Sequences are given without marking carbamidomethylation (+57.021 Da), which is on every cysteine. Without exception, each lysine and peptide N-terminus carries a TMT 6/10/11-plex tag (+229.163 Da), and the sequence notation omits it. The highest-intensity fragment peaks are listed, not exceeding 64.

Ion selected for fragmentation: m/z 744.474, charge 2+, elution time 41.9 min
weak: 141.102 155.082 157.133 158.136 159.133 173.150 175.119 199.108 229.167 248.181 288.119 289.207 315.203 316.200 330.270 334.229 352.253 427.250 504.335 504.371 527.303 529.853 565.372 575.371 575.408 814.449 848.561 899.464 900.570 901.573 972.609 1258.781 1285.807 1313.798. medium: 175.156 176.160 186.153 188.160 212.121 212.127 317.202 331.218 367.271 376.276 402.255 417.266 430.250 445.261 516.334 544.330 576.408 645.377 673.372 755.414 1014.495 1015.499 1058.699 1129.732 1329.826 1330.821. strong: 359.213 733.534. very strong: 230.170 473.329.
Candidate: EAPIDKK
Match confidence: 98%
PTMs: only the fixed ones
Calculated monoisotopic mass: 1486.9328 Da
Matched intensity: 43%
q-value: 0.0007
Stretches of unproven order: none
Peak annotations: whole tag (230.170), a1 (331.218), b1 (359.213), y1 (376.276), a2 (402.255), b2 (430.250), b3 (527.303), y5^2 (529.853), y6^2 (565.372), y2 (733.534), b5 (755.414), y3 (848.561), y5 (1058.699), y6 (1129.732)
Probably mixed in: SQVEPEDPK, 2+, precursor 743.91. Ions: b2 (445.261), y2 (473.329), b3 (544.330), b4 (673.372), y5 (814.449), b6 (899.464), b7 (1014.495)

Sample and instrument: Organism(s): Mus musculus. Experimental condition: material: liver. The digesting enzyme was trypsin. Acquisition was done on Q Exactive HF.